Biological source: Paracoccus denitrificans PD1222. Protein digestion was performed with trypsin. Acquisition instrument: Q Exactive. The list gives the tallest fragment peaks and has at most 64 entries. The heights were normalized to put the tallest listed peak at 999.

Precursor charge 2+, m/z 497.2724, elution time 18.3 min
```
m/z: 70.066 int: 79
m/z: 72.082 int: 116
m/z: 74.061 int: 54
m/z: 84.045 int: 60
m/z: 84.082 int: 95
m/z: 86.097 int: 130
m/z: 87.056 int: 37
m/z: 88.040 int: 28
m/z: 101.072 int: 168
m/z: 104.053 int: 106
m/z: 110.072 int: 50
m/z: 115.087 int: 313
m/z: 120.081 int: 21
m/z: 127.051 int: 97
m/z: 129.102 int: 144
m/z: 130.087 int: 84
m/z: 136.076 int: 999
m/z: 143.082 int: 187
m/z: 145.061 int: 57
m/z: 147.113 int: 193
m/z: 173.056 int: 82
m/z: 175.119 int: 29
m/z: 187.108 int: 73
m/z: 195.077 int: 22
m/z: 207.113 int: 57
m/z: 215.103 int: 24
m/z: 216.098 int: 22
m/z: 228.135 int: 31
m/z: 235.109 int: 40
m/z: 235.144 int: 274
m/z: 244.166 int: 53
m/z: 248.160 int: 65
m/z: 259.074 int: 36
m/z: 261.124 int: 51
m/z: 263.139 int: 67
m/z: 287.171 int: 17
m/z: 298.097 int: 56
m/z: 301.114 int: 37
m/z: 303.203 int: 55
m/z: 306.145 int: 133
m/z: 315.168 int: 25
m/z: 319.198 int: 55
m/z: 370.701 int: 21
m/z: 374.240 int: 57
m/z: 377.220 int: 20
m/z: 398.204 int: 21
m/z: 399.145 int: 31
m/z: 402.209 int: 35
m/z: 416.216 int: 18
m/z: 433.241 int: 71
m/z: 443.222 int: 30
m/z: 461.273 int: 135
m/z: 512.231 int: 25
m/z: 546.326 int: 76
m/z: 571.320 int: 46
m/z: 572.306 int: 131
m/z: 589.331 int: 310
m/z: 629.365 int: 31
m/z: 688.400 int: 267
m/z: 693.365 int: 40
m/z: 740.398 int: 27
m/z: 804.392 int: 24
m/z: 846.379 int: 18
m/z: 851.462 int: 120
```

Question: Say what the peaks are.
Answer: [(136.08, "imm. Y"), (115.09, "a2"), (589.33, "y6"), (235.14, "int. YV-CO"), (688.40, "y7"), (147.11, "y1"), (143.08, "b2"), (101.07, "imm. Q"), (129.10, "y1-H2O"), (461.27, "y5"), (306.15, "b3"), (572.31, "y6-NH3"), (851.46, "y8"), (72.08, "imm. V"), (84.08, "imm. K-NH3"), (130.09, "y1-NH3"), (263.14, "int. YV"), (84.05, "imm. Q-NH3"), (207.11, "int. AY-CO"), (374.24, "y4"), (303.20, "y3"), (571.32, "y6-H2O"), (235.11, "int. AY"), (228.14, "int. VQ"), (315.17, "int. VQS"), (216.10, "int. QS")]

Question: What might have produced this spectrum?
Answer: AAYVQSAGVK
Chance of being right: 99%
Likely interfering peptide: GDQM[Oxidation]LNATK (2+, m/z 497.24): b2 173.06, y2 248.16, b3 301.11, y3 319.20, y4 433.24, y5 546.33, y6 693.37